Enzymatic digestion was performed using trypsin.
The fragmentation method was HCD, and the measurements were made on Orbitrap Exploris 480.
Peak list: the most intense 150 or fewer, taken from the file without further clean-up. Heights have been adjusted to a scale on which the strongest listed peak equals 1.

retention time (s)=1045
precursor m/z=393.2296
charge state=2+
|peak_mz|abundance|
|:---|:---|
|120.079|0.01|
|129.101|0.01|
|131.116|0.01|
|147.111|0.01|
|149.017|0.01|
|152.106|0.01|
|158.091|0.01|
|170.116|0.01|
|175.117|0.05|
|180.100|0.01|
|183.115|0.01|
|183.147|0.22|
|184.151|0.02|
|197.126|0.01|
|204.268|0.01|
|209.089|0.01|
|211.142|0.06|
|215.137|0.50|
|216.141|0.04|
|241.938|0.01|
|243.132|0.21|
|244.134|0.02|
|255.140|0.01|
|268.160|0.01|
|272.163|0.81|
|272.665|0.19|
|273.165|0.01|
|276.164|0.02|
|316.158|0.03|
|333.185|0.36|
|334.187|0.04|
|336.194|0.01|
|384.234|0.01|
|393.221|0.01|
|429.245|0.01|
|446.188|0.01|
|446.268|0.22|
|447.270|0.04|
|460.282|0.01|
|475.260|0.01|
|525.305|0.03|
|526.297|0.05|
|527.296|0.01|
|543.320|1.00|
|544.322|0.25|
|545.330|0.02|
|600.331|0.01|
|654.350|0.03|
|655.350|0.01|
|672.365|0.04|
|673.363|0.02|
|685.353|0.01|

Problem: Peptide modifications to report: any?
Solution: No modification to report.

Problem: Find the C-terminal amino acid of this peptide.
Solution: Arginine, i.e. R.

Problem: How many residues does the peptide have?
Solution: The peptide has 7 residues.

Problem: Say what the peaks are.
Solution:
y1 +R	175.117
y2 +T	276.164
y3 +G	333.185
y4 +I	446.268
y5 +P	543.320
y5²⁺	272.163
y6 +E	672.365
b2 +LE	243.132
y1-NH3	158.091
y3-NH3	316.158
y4-NH3	429.245
y5-H2O	525.305
y5-NH3	526.297
y6-H2O	654.350
a2	215.137
int PI-CO	183.147
int PI	211.142
int PIG	268.160
int PI-CO isotope	184.151
a2 isotope	216.141
b2 isotope	244.134
y5²⁺ isotope	272.665
y5²⁺ 2nd isotope	273.165
y3 isotope	334.187
y4 isotope	447.270
y5-NH3 isotope	527.296
y5 isotope	544.322
y5 2nd isotope	545.330
y6-H2O isotope	655.350
y6 isotope	673.363

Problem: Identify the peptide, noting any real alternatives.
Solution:
1. LEPIGTR (0.99)

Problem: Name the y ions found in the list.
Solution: y1, y2, y3, y4, y5 and y6.